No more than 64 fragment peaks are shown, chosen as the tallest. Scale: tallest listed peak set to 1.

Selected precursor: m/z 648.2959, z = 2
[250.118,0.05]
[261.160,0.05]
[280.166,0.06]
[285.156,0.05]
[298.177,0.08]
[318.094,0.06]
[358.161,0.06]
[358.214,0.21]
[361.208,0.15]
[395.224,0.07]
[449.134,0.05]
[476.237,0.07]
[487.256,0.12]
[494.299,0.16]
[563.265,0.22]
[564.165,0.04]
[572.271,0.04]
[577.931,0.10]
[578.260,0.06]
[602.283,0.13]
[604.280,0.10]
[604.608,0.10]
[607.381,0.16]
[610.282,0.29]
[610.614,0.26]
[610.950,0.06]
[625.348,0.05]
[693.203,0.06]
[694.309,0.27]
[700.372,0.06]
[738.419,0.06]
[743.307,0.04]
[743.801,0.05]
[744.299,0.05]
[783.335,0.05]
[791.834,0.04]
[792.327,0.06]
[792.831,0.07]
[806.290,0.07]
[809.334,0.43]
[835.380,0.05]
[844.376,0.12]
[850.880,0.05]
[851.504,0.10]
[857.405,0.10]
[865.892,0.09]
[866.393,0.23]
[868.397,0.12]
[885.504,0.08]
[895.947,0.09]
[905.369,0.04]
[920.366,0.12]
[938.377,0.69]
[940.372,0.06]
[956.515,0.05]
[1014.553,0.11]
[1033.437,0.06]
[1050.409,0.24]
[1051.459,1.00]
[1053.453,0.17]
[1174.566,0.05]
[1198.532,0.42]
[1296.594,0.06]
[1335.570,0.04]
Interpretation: PFLEDMSDDVK
Est. probability: 99%
PTMs: none | Share of listed intensity explained: 52% | Bond coverage: 9 of 10 | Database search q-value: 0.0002 | Source protein: Conserved domain protein (MXAN_3291, Q1D783) | Order taken from the database: V10-K11
What each peak is: 1051.46 [y9+]; 938.38 [y8+]; 809.33 [y7+]; 1198.53 [y10+]; 694.31 [y6+]; 1050.41 [b9+]; 563.27 [y5+]; 358.21 [b3+]; 361.21 [y3+]; 602.28 [b5+]; 920.37 [y8-H2O+]; 487.26 [b4+]; 476.24 [y4+]; 318.09 [int. SDD]; 358.16 [int. LED]; 261.16 [int. FL]; 449.13 [int. DMSD]

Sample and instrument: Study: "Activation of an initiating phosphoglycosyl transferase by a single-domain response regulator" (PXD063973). Taxonomy: Myxococcus xanthus DK 1622. Recorded for this sample: strain: DK1622 background; material: cells. Proteolysis: trypsin. Mass spectrometer: Orbitrap Exploris 480. Fragmentation method: HCD.